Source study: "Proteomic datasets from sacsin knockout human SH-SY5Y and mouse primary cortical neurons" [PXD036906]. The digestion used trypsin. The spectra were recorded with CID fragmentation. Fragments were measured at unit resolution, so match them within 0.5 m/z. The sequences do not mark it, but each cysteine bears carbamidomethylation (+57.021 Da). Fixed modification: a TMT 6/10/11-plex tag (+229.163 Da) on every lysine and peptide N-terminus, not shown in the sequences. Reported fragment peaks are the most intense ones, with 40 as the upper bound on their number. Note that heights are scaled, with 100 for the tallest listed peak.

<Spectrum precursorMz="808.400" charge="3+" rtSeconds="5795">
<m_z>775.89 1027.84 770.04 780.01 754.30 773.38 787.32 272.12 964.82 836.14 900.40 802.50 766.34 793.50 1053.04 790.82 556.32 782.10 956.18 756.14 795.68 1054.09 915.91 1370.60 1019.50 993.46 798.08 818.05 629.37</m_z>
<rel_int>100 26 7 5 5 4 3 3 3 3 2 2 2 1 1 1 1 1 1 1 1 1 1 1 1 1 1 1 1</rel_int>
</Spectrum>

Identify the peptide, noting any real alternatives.
SLSPAATVTAELHYEQGS(+79.97)PR
Conf.: near certain, 98%
Competing matches: none

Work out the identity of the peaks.
ion	m/z
y2	272.12
b13 2+	754.30
b14 2+	836.14
b15 2+	900.40
b16 2+	964.82
y7-H3PO4	818.05
b18-H3PO4 2+	1027.84
precursor-H3PO4 3+	775.89

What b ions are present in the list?
b13, b14, b15 and b16.

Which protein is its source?
Phospholipid transfer protein C2CD2L (C2cd2l, Q80X80), residues 394 to 413.

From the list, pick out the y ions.
y2.

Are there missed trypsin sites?
Missed sites: 0.